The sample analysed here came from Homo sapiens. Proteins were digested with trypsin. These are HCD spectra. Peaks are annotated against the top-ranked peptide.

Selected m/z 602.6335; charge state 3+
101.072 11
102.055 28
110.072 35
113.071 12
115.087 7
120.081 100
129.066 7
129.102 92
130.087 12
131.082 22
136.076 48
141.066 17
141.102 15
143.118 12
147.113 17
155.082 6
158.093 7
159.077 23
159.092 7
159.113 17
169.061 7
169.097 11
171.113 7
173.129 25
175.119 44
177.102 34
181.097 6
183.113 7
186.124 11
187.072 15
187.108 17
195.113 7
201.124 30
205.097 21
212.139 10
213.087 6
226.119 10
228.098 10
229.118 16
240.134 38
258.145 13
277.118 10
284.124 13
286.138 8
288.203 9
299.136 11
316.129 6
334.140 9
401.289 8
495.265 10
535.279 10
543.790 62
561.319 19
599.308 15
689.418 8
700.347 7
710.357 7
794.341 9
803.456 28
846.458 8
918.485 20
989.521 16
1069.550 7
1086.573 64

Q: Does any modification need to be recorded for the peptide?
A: Yes, this peptide has carbamidomethylation on C13.

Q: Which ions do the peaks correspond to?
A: 175.119 -> y1+ +R, 288.203 -> y2+ +L, 401.289 -> y3+ +L, 561.319 -> y4+ +C(+57.02), 689.418 -> y5+ +K, 803.456 -> y6+ +N, 918.485 -> y7+ +D, 989.521 -> y8+ +A, 495.265 -> y8++, 1086.573 -> y9+ +P, 543.790 -> y9++, 710.357 -> y12++ +GFE, 159.077 -> b2+ +GT, 258.145 -> b3+ +V, 158.093 -> y1-NH3+, 1069.550 -> y9-NH3+, 535.279 -> y9-NH3++, 599.308 -> y10-H2O++, 141.066 -> b2-H2O+, 240.134 -> b3-H2O+, 131.082 -> a2+, 141.102 -> internal PA-CO, 169.061 -> internal EG-H2O, 169.097 -> internal PA, 173.129 -> internal TV-CO, 177.102 -> internal GF-CO, 183.113 -> internal TV-H2O, 187.072 -> internal EG, 201.124 -> internal TV, 205.097 -> internal GF, 229.118 -> internal VE, 277.118 -> internal FE, 284.124 -> internal PAD, 286.138 -> internal VEG, 316.129 -> internal EGF-H2O, 334.140 -> internal EGF, 102.055 -> imm E, 120.081 -> imm F

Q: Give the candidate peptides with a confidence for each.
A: GTVEGFEPADNKC(+57.02)LLR
How sure: 99%

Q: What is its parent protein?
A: Signal recognition particle 14 kDa protein (SRP14, P37108), residues 44 to 59.